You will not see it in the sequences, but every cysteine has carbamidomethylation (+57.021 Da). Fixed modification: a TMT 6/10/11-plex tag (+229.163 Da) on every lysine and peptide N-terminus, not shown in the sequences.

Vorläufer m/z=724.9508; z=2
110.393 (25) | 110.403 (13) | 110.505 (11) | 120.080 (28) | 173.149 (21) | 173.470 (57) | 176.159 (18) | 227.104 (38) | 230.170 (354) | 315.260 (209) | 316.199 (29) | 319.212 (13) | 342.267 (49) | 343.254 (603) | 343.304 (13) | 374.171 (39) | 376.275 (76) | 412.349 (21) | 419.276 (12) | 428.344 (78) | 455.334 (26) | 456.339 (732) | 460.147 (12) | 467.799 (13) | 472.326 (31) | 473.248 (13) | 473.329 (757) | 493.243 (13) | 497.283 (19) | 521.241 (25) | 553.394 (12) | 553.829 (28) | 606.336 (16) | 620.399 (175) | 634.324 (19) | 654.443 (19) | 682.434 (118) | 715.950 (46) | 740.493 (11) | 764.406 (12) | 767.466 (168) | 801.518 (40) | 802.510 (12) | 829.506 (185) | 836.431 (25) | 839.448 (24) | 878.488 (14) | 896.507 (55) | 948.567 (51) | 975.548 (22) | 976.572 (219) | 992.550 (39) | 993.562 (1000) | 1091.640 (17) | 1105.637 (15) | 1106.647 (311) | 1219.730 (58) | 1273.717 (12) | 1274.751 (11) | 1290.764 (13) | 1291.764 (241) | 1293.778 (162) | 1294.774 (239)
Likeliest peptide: ILPEFFPK 0.99
Error: +1.8 ppm; Matched intensity: 79%; Cleavages seen: 7 of 7; Observed mass: 1447.887 Da; Residues the ladder does not order: none
Assignments: immonium F 120.080 | PE internal 227.104 | tag ion 230.170 | a1 315.260 | b1 343.254 | PEF internal 374.171 | y1 376.275 | a2 428.344 | b2 456.339 | y2 473.329 | y6++ 497.283 | PEFF internal 521.241 | b3 553.394 | y7++ 553.829 | y3 620.399 | a4 654.443 | b4 682.434 | precursor-H2O++ 715.950 | y4 767.466 | b5 829.506 | y5 896.507 | y6-H2O 975.548 | b6 976.572 | y6 993.562 | y7 1106.647

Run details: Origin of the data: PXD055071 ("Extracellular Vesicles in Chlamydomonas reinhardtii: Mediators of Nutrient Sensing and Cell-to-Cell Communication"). Taxon: Chlamydomonas reinhardtii. Protein digestion was performed with trypsin. The measurements used Orbitrap Fusion as the mass spectrometer and HCD for fragmentation.